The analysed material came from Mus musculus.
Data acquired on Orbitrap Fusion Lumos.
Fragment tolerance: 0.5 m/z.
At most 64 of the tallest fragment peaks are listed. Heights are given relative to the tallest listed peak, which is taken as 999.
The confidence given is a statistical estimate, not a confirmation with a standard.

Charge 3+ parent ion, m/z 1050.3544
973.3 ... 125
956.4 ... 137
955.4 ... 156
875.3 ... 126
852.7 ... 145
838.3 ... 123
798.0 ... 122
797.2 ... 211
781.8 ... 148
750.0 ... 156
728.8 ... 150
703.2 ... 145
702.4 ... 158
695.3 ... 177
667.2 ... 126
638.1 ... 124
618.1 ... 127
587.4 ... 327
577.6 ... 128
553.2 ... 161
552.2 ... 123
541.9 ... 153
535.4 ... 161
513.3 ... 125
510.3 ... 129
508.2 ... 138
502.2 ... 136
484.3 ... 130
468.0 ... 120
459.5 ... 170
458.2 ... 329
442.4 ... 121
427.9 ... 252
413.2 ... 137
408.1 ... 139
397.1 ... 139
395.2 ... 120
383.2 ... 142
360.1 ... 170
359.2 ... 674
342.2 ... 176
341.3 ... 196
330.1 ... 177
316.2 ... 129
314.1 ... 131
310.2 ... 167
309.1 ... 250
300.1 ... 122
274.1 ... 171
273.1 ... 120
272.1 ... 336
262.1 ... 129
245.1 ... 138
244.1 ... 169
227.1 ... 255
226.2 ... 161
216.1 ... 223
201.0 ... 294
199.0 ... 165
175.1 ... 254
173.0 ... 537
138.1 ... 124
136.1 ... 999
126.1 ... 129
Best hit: none found
Measured neutral mass: 3148.041 Da